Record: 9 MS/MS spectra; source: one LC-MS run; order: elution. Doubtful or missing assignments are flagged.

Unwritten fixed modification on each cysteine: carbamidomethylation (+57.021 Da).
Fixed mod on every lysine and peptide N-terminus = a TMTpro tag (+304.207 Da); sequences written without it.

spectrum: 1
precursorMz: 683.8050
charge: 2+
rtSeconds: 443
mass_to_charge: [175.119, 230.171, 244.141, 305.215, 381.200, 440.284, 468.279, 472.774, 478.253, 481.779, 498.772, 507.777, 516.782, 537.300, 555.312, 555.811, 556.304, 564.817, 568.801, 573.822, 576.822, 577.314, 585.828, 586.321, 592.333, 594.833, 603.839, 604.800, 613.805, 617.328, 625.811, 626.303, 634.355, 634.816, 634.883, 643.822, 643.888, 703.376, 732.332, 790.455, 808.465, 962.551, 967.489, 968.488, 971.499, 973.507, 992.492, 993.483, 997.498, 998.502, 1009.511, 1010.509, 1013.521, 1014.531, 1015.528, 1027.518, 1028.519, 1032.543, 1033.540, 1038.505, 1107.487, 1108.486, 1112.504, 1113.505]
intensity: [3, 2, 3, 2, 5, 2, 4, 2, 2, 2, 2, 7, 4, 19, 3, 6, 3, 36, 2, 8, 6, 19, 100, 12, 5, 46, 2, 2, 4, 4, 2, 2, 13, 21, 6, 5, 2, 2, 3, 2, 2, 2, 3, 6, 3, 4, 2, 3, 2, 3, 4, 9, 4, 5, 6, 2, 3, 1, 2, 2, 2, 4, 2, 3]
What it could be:
#1 YS[+79.9663]PRHS[+79.9663]R, probability 99%
Precursor error: +2.8 ppm
From protein: Serine/arginine-rich splicing factor 1 (Srsf1, Q6PDM2)
Protein positions: 237-243
Peaks accounted for: 634.82 (p-H3PO4 2+), 537.30 (b2-H3PO4), 634.36 (b3-H3PO4), 381.20 (y3-H3PO4), 468.28 (b1), 732.33 (b3), 244.14 (y2-H3PO4), 175.12 (y1), 790.46 (b4-H3PO4), 440.28 (a1), 305.22 (intact tag)

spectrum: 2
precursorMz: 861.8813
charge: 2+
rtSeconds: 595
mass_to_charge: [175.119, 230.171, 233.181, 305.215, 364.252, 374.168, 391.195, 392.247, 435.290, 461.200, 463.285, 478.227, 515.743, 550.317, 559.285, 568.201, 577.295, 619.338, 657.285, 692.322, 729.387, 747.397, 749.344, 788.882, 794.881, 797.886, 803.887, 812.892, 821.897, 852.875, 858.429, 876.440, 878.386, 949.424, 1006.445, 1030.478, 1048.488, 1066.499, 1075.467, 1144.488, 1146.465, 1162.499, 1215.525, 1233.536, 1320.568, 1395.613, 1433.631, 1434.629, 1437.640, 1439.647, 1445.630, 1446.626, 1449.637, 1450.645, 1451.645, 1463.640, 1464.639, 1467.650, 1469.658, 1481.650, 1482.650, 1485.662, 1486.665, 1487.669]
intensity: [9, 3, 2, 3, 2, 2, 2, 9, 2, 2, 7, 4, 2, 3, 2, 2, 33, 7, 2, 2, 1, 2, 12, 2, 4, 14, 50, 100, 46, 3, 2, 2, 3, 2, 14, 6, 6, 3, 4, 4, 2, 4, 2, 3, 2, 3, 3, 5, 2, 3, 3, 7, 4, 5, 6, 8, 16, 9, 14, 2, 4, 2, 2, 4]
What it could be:
#1 SASS[+79.9663]GAEGDVSSER, probability 99%
Precursor error: +2.9 ppm
From protein: D-aminoacyl-tRNA deacylase 1 (Dtd1, Q9DD18)
Protein positions: 194-207
Peaks accounted for: 812.89 (p-H3PO4 2+), 577.30 (y5), 1006.45 (y10), 749.34 (y7), 175.12 (y1), 392.25 (b1), 463.29 (b2), 619.34 (b4-H3PO4), 1048.49 (b9-H3PO4), 478.23 (y4), 1162.50 (y12-H3PO4), 1075.47 (y11-H3PO4), 1233.54 (y13-H3PO4), 550.32 (b3), 852.88 (p-H2O 2+), 878.39 (y8), 305.22 (intact tag), 559.29 (y5-H2O), 461.20 (y4-NH3), 391.20 (y3), 949.42 (y9), 876.44 (b7-H3PO4), 374.17 (y3-NH3), 1146.47 (b9), 747.40 (b6-H3PO4), 435.29 (a2), 364.25 (a1), 692.32 (y6)

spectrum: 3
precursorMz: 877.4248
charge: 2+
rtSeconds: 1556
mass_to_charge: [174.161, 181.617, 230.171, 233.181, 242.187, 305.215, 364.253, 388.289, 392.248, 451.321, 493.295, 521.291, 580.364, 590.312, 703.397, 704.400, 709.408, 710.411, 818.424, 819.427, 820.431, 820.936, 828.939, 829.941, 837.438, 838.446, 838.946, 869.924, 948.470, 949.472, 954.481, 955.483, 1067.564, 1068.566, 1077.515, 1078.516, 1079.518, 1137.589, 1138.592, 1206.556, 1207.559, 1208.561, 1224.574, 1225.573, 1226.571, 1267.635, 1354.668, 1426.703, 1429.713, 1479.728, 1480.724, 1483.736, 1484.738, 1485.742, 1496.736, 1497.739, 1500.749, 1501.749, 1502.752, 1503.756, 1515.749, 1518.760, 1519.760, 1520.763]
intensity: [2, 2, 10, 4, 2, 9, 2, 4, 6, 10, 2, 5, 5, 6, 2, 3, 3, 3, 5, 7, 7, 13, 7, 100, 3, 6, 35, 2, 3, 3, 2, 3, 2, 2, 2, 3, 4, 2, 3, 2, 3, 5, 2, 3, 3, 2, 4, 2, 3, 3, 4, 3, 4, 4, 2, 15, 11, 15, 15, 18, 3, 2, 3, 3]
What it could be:
#1 SES[+79.9663]LDEEEK, probability 90%
Precursor error: +2.0 ppm
From protein: cAMP-regulated phosphoprotein 21 (Arpp21, Q9DCB4)
Protein positions: 30-38
Peaks accounted for: 451.32 (y1), 305.22 (intact tag), 392.25 (b1), 590.31 (b3-H3PO4), 838.45 (y4), 521.29 (b2), 580.36 (y2), 818.42 (b5-H3PO4), 709.41 (y3), 703.40 (b4-H3PO4), 493.30 (a2), 364.25 (a1)

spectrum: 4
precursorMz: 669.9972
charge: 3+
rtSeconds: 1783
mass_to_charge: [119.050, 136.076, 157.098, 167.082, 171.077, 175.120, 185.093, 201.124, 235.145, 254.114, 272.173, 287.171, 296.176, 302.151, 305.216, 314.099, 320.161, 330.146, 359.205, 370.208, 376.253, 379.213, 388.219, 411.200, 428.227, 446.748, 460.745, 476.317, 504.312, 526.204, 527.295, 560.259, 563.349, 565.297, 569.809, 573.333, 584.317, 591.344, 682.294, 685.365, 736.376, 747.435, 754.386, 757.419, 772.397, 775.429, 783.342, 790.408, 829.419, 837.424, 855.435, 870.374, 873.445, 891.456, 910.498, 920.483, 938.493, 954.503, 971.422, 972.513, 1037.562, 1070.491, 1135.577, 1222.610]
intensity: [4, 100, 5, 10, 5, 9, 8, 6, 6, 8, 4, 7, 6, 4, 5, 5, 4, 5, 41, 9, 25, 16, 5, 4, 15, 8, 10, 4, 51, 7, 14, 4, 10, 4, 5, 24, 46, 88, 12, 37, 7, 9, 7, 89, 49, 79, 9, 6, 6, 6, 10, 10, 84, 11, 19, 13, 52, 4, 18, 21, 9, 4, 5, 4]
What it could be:
#1 AQSPSYVTSTGVS[+79.9663]PSR, probability 99%
Precursor error: +3.1 ppm
From protein: Plakophilin-4 (Pkp4, Q68FH0)
Protein positions: 218-233
Peaks accounted for: 136.08 (imm(Y)), 757.42 (b5-H2O), 591.34 (b3), 873.45 (y9-H3PO4), 775.43 (b5), 938.49 (b6), 504.31 (b2), 772.40 (y8-H3PO4), 584.32 (y6-H3PO4), 359.21 (y3), 685.37 (y7-H3PO4), 376.25 (b1), 573.33 (b3-H2O), 972.51 (y10-H3PO4), 910.50 (a6), 971.42 (y9), 428.23 (y4-H3PO4), 527.30 (y5-H3PO4), 920.48 (b6-H2O), 682.29 (y6), 870.37 (y8), 167.08 (int(SP-H2O)), 563.35 (a3), 175.12 (y1), 1037.56 (b7), 783.34 (y7), 747.44 (a5), 185.09 (int(SP)), 526.20 (y4), 201.12 (int(VT)), 305.22 (intact tag), 157.10 (int(GV)), 1135.58 (y11-H3PO4), 1070.49 (y10), 476.32 (a2), 1222.61 (y12-H3PO4)

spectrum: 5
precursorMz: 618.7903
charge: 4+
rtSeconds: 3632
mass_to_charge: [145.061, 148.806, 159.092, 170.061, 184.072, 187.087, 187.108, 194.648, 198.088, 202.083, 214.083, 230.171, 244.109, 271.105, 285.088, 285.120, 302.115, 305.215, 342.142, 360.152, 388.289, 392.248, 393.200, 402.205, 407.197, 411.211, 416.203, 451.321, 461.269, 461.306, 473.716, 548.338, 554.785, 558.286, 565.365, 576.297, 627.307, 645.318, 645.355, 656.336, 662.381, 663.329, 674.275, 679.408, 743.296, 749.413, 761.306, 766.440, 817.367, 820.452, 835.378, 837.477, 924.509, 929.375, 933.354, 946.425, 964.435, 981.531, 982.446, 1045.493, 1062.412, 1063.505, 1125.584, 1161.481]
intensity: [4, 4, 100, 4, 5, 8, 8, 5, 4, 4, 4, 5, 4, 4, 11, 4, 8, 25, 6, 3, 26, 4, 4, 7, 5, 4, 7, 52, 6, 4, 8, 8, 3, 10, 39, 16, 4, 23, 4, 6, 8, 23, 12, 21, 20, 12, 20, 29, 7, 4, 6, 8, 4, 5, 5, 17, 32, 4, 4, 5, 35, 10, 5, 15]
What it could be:
#1 SS[+79.9663]DSWDVWGSGSASNNK, probability 95%
Precursor error: +2.8 ppm
From protein: ADP-ribosylation factor GTPase-activating protein 1 (Arfgap1, Q9EPJ9)
Protein positions: 359-375
Peaks accounted for: 159.09 (imm(W)), 451.32 (y1), 565.37 (y2), 1062.41 (b6), 964.44 (b6-H3PO4), 766.44 (y4), 305.22 (intact tag), 663.33 (b4-H3PO4), 679.41 (y3), 743.30 (b4-H2O), 761.31 (b4), 576.30 (b3-H3PO4), 1161.48 (b7), 674.28 (b3), 749.41 (y4-NH3), 1063.51 (b7-H3PO4), 662.38 (y3-NH3), 837.48 (y5), 302.12 (int(WD)), 548.34 (y2-NH3), 656.34 (y10 2+), 461.27 (b2-H3PO4), 929.38 (b5-H2O), 1125.58 (y9), 184.07 (int(SN-H2O)), 392.25 (b1), 981.53 (y7), 202.08 (int(SN)), 820.45 (y5-NH3), 244.11 (int(WG)), 145.06 (int(GS)), 924.51 (y6), 554.79 (y9-NH3 2+), 360.15 (int(SASN))

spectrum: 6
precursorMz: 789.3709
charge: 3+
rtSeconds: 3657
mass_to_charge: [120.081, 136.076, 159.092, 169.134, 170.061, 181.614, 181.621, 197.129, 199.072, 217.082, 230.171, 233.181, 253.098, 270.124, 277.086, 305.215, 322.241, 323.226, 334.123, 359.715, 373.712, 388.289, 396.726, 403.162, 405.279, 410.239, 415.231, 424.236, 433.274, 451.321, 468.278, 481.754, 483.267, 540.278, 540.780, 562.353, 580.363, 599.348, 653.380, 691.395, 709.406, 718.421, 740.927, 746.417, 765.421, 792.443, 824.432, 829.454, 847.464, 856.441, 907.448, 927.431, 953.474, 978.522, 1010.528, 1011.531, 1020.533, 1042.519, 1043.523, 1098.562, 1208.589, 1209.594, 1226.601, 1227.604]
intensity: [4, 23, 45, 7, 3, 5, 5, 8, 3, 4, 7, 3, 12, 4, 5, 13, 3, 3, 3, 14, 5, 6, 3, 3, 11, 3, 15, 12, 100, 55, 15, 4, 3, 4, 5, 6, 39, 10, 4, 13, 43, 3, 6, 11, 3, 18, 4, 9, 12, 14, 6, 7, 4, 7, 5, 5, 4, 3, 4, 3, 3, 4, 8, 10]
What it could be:
#1 QPS[+79.9663]FTYSEWM[+15.9949]EEK, probability 99%
Precursor error: +3.1 ppm
From protein: Tyrosine-protein phosphatase non-receptor type 5 (Ptpn5, P54830)
Protein positions: 164-176
Peaks accounted for: 433.27 (b1), 451.32 (y1), 159.09 (imm(W)), 709.41 (y3), 580.36 (y2), 136.08 (imm(Y)), 792.44 (y4-CH4SO), 856.44 (y4), 305.22 (intact tag), 691.40 (y3-H2O), 847.46 (b5-H3PO4), 746.42 (b4-H3PO4), 405.28 (a1), 1227.60 (b8-H3PO4 M+1), 599.35 (b3-H3PO4), 1226.60 (b8-H3PO4), 927.43 (b5-H2O), 978.52 (y5-CH4SO), 562.35 (y2-H2O), 1011.53 (b6-H3PO4 M+1), 277.09 (int(M[+15.9949]E)), 1010.53 (b6-H3PO4), 217.08 (int(SE)), 120.08 (imm(F)), 334.12 (int(WM[+15.9949])), 199.07 (int(SE-H2O)), 403.16 (int(SEW)), 1042.52 (y5)

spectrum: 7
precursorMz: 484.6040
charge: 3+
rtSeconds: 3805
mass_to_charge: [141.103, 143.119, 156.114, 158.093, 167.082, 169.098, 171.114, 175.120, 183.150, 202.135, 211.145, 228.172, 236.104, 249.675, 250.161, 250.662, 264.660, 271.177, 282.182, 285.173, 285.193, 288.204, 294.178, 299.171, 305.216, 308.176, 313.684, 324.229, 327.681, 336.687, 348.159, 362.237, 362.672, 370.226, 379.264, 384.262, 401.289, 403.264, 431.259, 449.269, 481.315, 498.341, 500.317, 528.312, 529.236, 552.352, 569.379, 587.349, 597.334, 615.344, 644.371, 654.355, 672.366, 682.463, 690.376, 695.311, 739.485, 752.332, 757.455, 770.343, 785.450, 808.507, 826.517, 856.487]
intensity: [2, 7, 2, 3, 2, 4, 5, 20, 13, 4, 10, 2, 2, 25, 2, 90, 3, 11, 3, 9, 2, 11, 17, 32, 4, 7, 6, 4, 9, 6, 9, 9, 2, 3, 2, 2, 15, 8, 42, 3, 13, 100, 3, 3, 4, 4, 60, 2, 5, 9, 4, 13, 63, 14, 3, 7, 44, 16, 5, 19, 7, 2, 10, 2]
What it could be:
#1 GS[+79.9663]PSGLAPILR, probability 99%
Precursor error: +2.2 ppm
From protein: Anion exchange protein 3 (Slc4a3, P16283)
Protein positions: 295-305
Peaks accounted for: 498.34 (y4), 672.37 (b5-H3PO4), 569.38 (y5), 739.49 (y7), 431.26 (b2-H3PO4), 249.68 (y4 2+), 175.12 (y1), 770.34 (b5), 752.33 (b5-H2O), 401.29 (y3), 682.46 (y6), 183.15 (int(PI-CO)), 481.32 (y4-NH3), 288.20 (y2), 271.18 (y2-NH3), 826.52 (y8), 211.15 (int(PI)), 362.24 (b1), 615.34 (b4-H3PO4), 695.31 (b4-H2O), 143.12 (int(GL-CO)), 785.45 (b6-H3PO4), 171.11 (int(GL)), 552.35 (y5-NH3), 529.24 (b2), 324.23 (int(PIL)), 305.22 (intact tag), 169.10 (int(AP)), 282.18 (int(LAP)), 528.31 (b3-H3PO4), 158.09 (y1-NH3), 808.51 (y8-H2O), 141.10 (int(AP-CO)), 384.26 (y3-NH3), 856.49 (b7-H3PO4), 285.19 (y5 2+)

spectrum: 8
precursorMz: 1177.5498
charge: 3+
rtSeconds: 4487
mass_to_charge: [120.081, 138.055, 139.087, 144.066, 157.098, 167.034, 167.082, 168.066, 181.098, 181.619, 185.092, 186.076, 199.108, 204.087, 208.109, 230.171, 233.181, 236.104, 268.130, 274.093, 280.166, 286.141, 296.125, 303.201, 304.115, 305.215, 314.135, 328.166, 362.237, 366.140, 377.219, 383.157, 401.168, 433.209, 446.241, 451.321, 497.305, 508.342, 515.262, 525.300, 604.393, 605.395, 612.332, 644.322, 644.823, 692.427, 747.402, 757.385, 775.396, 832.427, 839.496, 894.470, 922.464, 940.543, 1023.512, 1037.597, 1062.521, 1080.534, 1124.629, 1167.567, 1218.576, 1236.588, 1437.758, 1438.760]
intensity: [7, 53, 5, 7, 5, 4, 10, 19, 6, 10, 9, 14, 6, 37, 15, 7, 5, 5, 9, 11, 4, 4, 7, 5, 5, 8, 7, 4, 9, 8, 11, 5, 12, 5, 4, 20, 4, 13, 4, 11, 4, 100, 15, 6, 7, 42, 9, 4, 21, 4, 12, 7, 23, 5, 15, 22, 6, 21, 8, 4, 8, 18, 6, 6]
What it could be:
#1 GYSYFTGSS[+79.9663]PPLS[+79.9663]PSTPSESPTFSPGK, probability 60%
#2 GYSYFTGSS[+79.9663]PPLSPST[+79.9663]PSESPTFSPGK, probability 15%
#3 GYSYFTGSS[+79.9663]PPLSPS[+79.9663]TPSESPTFSPGK, probability 10%
#4 GYSYFTGSSPPLS[+79.9663]PST[+79.9663]PSESPTFSPGK, probability 5%
The fragments leave the site open.
From protein: Protein bassoon (Bsn, O88737)
Protein positions: 1474-1500
Peaks accounted for for the first candidate: 605.40 (y3), 692.43 (y4), 922.46 (b5), 1037.60 (y7), 1080.53 (b7), 775.40 (b4), 451.32 (y1), 1236.59 (b9-H3PO4), 1023.51 (b6), 612.33 (b3), 508.34 (y2), 401.17 (int(PSES)), 839.50 (y5), 525.30 (b2), 167.08 (int(PS-H2O)), 362.24 (b1), 268.13 (int(PST-H2O)), 185.09 (int(PS)), 747.40 (a4), 305.22 (intact tag), 1124.63 (y8), 894.47 (a5), 120.08 (imm(F)), 296.13 (int(PSE-H2O)), 314.14 (int(PSE)), 1062.52 (b7-H2O), 1438.76 (y11 M+1), 199.11 (int(TP)), 181.10 (int(TP-H2O)), 1437.76 (y11), 303.20 (y3 2+), 433.21 (int(SPTF)), 157.10 (int(PS-CO)), 304.12 (int(SES)), 940.54 (y6), 497.31 (a2), 1167.57 (b8), 757.39 (b4-H2O), 286.14 (int(PST))

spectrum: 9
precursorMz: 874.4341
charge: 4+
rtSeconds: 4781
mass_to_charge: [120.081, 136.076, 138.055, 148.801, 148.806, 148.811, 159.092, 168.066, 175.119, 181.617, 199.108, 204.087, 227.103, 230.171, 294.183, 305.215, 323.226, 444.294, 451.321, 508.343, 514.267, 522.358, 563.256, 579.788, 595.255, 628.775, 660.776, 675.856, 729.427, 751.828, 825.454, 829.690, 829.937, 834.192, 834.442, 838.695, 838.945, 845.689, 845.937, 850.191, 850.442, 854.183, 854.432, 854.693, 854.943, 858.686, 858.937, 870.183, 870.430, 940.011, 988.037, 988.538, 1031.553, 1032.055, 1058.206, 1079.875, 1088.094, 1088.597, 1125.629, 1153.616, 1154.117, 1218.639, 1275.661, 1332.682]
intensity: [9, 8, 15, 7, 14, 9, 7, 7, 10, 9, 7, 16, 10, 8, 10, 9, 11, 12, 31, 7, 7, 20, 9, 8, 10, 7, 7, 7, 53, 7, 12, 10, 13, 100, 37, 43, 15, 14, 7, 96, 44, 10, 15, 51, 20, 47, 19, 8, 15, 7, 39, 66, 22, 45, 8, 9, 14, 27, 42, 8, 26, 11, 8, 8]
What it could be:
#1 RGS[+79.9663]M[+15.9949]NNEMLSPEVGPVRDPLADGVEVLGR, probability 80%
#2 RGS[+79.9663]MNNEM[+15.9949]LSPEVGPVRDPLADGVEVLGR, probability 5%
The fragments leave the site open.
From protein: Membrane-associated phosphatidylinositol transfer protein 1 (Pitpnm1, O35954)
Protein positions: 591-619
Peaks accounted for for the first candidate: 988.54 (y19 2+ M+1), 729.43 (y7), 1032.06 (y20 2+ M+1), 850.44 (y24 3+), 1125.63 (y11), 988.04 (y19 2+), 1088.60 (y21 2+ M+1), 1031.55 (y20 2+), 870.43 (p-NH3 4+ M+1), 1088.09 (y21 2+), 444.29 (y4), 825.45 (y16 2+), 294.18 (b3-H3PO4 2+), 175.12 (y1), 595.26 (b7 2+), 305.22 (intact tag), 1153.62 (y22 2+), 870.18 (p-NH3 4+), 751.83 (b10-H2O 2+), 660.78 (b8 2+)

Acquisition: The sample material stems from Mus musculus. Substantia nigra lysed in urea/SDS EPPS buffer, reduced, alkylated, SP3 cleanup, Lys-C/trypsin digestion, TMTpro labelling and pooling; Fe-NTA phosphopeptide enrichment, flow-through for total proteome with basic reversed-phase fractionation; Orbitrap Fusion Lumos/Eclipse LC-MS/MS. Recorded for this sample: strain: C57BL/6J; material: substantia nigra; extract: phosphopeptide enrichment (Fe-NTA); method: TMTpro multiplex, Orbitrap LC-MS/MS; mixed conditions: alpha-synuclein monomer or preformed fibril injection, normoxia (21% oxygen) or hypoxia (11% oxygen). Digestion: trypsin. Fragmentation was done with HCD.